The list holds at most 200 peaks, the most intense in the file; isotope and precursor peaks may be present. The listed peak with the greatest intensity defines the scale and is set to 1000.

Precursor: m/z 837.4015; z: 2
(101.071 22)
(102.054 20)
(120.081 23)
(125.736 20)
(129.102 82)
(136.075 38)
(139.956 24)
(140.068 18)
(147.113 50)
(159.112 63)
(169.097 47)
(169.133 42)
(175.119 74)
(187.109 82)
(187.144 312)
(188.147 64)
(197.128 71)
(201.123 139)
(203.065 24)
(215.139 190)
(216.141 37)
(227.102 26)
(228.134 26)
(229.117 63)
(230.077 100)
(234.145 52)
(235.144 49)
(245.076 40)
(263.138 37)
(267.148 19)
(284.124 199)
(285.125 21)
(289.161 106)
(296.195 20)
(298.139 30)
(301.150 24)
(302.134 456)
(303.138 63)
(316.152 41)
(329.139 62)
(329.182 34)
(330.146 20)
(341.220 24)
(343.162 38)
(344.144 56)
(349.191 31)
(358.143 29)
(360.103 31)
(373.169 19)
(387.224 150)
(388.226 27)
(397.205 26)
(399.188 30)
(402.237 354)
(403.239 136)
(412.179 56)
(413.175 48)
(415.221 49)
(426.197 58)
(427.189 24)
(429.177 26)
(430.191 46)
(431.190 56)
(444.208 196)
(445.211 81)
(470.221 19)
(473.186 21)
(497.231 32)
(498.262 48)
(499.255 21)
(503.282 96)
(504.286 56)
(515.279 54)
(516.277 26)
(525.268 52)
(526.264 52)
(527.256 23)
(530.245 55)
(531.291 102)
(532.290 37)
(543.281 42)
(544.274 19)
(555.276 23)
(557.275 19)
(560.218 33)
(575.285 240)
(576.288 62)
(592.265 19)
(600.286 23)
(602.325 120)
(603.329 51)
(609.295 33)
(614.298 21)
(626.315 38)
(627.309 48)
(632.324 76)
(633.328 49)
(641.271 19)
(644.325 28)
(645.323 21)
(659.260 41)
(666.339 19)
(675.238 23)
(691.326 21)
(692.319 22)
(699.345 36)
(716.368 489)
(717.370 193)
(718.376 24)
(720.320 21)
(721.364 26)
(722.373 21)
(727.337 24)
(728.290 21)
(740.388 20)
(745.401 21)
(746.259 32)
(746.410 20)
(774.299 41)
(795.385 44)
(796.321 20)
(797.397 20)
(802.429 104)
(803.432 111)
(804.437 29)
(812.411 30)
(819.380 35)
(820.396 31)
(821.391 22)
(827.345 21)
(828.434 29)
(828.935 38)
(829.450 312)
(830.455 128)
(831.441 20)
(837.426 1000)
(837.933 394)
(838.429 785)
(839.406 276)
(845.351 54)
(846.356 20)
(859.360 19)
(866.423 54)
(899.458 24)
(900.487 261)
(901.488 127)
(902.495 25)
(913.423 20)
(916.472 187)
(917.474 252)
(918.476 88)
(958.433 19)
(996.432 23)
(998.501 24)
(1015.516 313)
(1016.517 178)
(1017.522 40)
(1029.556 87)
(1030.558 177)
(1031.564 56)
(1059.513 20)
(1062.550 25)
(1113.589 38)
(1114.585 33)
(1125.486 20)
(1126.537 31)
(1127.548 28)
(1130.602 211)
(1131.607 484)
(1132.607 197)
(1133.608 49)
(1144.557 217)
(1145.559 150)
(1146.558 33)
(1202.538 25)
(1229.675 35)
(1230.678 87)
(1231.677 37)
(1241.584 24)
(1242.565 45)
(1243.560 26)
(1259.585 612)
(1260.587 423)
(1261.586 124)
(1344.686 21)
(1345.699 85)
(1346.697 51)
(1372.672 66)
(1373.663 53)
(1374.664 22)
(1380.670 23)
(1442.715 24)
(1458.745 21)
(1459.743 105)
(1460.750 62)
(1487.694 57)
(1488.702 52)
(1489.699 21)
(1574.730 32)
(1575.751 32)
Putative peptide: VSDIDEDAINAEINR - 0.99
PTMs: none
Molecular formula: C68H112N20O29
Calculated mass: 1672.7904 Da
Cleavages seen: 13 of 14
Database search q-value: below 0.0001
From protein: OmpA family protein (DWX27_06550, A0A3E4I2T6)
Residues: 233-247
Measured neutral mass: 1672.788 Da
Order not fixed by the main ion series: E12-I13
Interpreted peaks: E immonium 102.054; a2 159.112; b2-H2O 169.097; y1 175.119; b2 187.109; b3-H2O 284.124; b3-H2O 13C 285.125; y2 289.161; internal SDI-H2O 298.139; b3 302.134; b3 13C 303.138; internal SDI 316.152; internal DID 344.144; internal DED 360.103; a4 387.224; a4 13C 388.226; b4-H2O 397.205; b4 415.221; internal DIDE 473.186; y9-H2O++ 499.255; b5 530.245; y4 531.291; y4 13C 532.290; y5 602.325; y5 13C 603.329; b6-H2O 641.271; y6-NH3 699.345; y6 716.368; y6 13C 717.370; y6 13C2 718.376; b8-H2O 827.345; y7 829.450; y7 13C 830.455; b8 845.351; b8 13C 846.356; y8 900.487; y8 13C 901.488; y8 13C2 902.495; b9 958.433; y9 1015.516; y9 13C 1016.517; y9 13C2 1017.522; y10-H2O 1126.537; y10-H2O 13C 1127.548; y10 1144.557; y10 13C 1145.559; y10 13C2 1146.558; y11-H2O 1241.584; y11-NH3 1242.565; y11-NH3 13C 1243.560; y11 1259.585; y11 13C 1260.587; y11 13C2 1261.586; y12 1372.672; y13 1487.694; y13 13C 1488.702; y13 13C2 1489.699; y14 1574.730

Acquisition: The proteins underwent trypsin digestion. Spectra were acquired by HCD fragmentation; the instrument was Orbitrap Exploris 480.